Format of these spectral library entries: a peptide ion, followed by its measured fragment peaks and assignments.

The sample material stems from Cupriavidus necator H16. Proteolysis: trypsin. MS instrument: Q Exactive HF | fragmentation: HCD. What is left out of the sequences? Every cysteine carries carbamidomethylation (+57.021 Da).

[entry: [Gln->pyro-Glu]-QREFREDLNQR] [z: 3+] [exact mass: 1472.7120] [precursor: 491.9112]
# M/Z | Abundance | Annotation
112.087 | 12 | immonium R-NH3
120.081 | 18 | immonium F
129.102 | 32 | 
136.076 | 23 | 
158.093 | 20 | y1-NH3
171.149 | 54 | 
175.119 | 40 | y1
199.144 | 15 | 
209.093 | 14 | 
211.319 | 12 | 
268.141 | 18 | b2
303.178 | 11 | y2
350.680 | 18 | b5²⁺
397.184 | 19 | b3
417.221 | 31 | y3
472.231 | 14 | 
472.715 | 100 | b7²⁺
486.240 | 20 | parent-NH3³⁺
486.303 | 18 | 
529.257 | 15 | b8²⁺
530.305 | 54 | y4
539.275 | 43 | y8²⁺
558.804 | 22 | 
586.279 | 30 | b9²⁺
594.792 | 13 | y9-H2O²⁺
603.797 | 39 | y9²⁺
636.310 | 17 | 
636.856 | 24 | 
637.353 | 30 | 
645.331 | 18 | y5
650.308 | 24 | b10²⁺
659.314 | 23 | 
671.416 | 12 | 
683.325 | 18 | b5-NH3
728.849 | 15 | 
749.345 | 15 | 
772.468 | 11 | 
774.377 | 13 | y6
843.501 | 10 | 
927.391 | 17 | b7-NH3
//
Chance of being right: 0.99

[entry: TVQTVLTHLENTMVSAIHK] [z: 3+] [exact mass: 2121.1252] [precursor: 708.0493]
# M/Z | Abundance | Annotation
173.129 | 100 | a2
201.124 | 30 | b2
212.103 | 4 | internal QT-H2O
217.082 | 4 | 
230.114 | 5 | internal QT
233.165 | 9 | 
266.162 | 8 | y2-H2O
284.172 | 21 | y2
329.182 | 10 | b3
333.188 | 7 | 
352.198 | 4 | internal LTH
397.256 | 4 | y3
412.219 | 5 | b4-H2O
446.272 | 9 | 
555.325 | 15 | y5
630.000 | 4 | 
635.341 | 9 | 
635.674 | 12 | 
654.393 | 15 | y6
689.358 | 7 | 
690.359 | 12 | y12²⁺
732.030 | 4 | 
740.882 | 7 | y13²⁺
785.432 | 7 | y7
797.424 | 12 | y14²⁺
846.958 | 10 | y15²⁺
876.506 | 4 | 
886.484 | 5 | y8
888.473 | 6 | y16-H2O²⁺
897.482 | 24 | y16²⁺
943.997 | 10 | 
952.506 | 12 | y17-H2O²⁺
953.003 | 34 | y17-NH3²⁺
961.511 | 21 | y17²⁺
1000.524 | 7 | y9
1097.541 | 9 | 
1129.567 | 13 | y10
1242.651 | 10 | y11
1379.709 | 7 | y12
1480.760 | 5 | y13
//
Chance of being right: 0.99

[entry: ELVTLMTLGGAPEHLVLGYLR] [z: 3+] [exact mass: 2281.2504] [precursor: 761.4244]
# M/Z | Abundance | Annotation
159.092 | 21 | 
175.119 | 21 | y1
187.144 | 31 | 
197.129 | 19 | 
201.124 | 19 | internal VT
215.139 | 99 | a2
243.134 | 77 | b2
296.197 | 20 | 
333.213 | 18 | 
407.229 | 34 | 
425.239 | 35 | b4-H2O
508.288 | 24 | y4
538.323 | 18 | b5-H2O
577.312 | 16 | 
598.843 | 46 | y10²⁺
621.371 | 28 | y5
650.333 | 15 | 
691.383 | 74 | y13²⁺
720.440 | 33 | y6
747.925 | 34 | y14²⁺
798.449 | 53 | y15²⁺
808.402 | 39 | 
833.525 | 24 | y7
863.969 | 53 | y16²⁺
920.511 | 18 | y17²⁺
921.490 | 29 | 
933.482 | 49 | 
964.450 | 16 | 
970.583 | 19 | y8
971.036 | 22 | y18²⁺
992.523 | 22 | 
993.527 | 28 | 
1032.552 | 28 | 
1057.495 | 38 | 
1124.568 | 19 | 
1156.562 | 18 | 
1157.567 | 21 | 
1196.679 | 100 | y10
1200.641 | 16 | 
1381.760 | 44 | y13
//
Chance of being right: 0.99

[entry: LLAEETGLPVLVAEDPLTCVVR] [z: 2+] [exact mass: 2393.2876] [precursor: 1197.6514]
# M/Z | Abundance | Annotation
169.134 | 3 | internal PV-CO
175.119 | 4 | y1
197.129 | 3 | internal PV
201.087 | 3 | internal AE
227.175 | 4 | b2
330.129 | 3 | internal AEE
385.244 | 3 | 
427.256 | 3 | b4
443.213 | 3 | internal LAEE
496.277 | 3 | 
583.272 | 3 | 
601.283 | 7 | 
669.345 | 3 | 
686.373 | 4 | y12²⁺
696.357 | 8 | b7-H2O
698.411 | 3 | 
714.367 | 17 | b7
725.349 | 4 | 
799.456 | 5 | a8
809.440 | 7 | b8-H2O
827.451 | 12 | b8
844.471 | 41 | y7
921.479 | 23 | 
959.499 | 7 | y8
971.496 | 3 | 
1012.454 | 3 | 
1047.458 | 3 | 
1052.527 | 4 | 
1068.513 | 4 | 
1088.541 | 8 | y9
1122.648 | 3 | 
1159.578 | 23 | y10
1208.579 | 3 | 
1258.646 | 14 | y11
1371.731 | 13 | y12
1470.806 | 3 | y13
1567.853 | 100 | y14
1680.940 | 4 | y15
1737.962 | 8 | y16
1839.008 | 5 | y17
//
Chance of being right: 0.99